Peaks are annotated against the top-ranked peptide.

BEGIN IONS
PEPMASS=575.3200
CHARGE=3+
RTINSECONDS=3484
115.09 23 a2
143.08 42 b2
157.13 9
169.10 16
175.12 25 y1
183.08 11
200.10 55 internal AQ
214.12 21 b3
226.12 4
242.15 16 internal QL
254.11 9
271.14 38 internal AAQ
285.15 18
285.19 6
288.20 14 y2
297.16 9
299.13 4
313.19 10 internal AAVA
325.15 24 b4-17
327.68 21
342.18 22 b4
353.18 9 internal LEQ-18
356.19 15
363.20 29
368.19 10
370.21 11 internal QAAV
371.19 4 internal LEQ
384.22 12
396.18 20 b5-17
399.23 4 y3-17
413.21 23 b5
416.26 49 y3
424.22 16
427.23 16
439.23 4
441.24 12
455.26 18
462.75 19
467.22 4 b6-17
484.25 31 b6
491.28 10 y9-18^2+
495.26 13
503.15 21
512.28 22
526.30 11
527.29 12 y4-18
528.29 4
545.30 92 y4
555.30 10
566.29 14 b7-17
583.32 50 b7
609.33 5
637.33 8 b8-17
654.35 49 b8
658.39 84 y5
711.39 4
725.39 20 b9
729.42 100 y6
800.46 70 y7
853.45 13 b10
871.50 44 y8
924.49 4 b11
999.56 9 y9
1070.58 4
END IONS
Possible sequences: {"AAAQAAVAAQAAALEQLR": "firm"}
Molecular formula: C73H126N24O24 | Calculated mass: 1722.9377 Da | Stretches of unproven order: none

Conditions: Source organism: Homo sapiens. Fragmented using HCD.